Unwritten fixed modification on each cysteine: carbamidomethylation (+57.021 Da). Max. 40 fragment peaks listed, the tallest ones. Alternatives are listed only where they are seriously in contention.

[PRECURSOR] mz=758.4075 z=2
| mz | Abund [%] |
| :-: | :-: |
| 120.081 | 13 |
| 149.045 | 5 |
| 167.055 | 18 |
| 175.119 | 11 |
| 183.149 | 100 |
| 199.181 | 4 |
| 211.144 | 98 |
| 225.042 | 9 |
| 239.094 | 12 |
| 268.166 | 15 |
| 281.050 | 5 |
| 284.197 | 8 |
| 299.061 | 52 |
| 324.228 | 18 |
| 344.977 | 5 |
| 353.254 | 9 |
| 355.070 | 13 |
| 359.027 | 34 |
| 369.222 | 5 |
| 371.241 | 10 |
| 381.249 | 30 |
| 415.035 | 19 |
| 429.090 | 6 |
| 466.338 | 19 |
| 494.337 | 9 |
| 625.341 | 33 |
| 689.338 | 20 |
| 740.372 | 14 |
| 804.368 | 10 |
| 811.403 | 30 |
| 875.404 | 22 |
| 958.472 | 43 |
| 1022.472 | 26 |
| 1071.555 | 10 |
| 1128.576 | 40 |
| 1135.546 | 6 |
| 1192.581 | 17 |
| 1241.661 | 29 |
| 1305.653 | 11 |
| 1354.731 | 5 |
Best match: PLLGLFADGNM(ox)PVR [99%]
Modified residues: oxidation on M11 | Molecular formula: C68H110N18O19S | Error: +5.9 ppm | Matched intensity: 75% | Bond coverage: 9 of 13 | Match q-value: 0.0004 | Neutral mass: 1514.800 Da
Matched peaks: 120.081 immonium F; 175.119 y1; 183.149 a2; 211.144 b2; 284.197 internal-LLG; 324.228 b3; 353.254 a4; 371.241 y3; 381.249 b4; 466.338 a5; 494.337 b5; 625.341 y6-64; 689.338 y6; 740.372 y7-64; 804.368 y7; 811.403 y8-64; 875.404 y8; 958.472 y9-64; 1022.472 y9; 1071.555 y10-64; 1128.576 y11-64; 1135.546 y10; 1192.581 y11; 1241.661 y12-64; 1305.653 y12

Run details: Peptides were generated by digestion with trypsin. Which instrument and fragmentation? Q Exactive and HCD.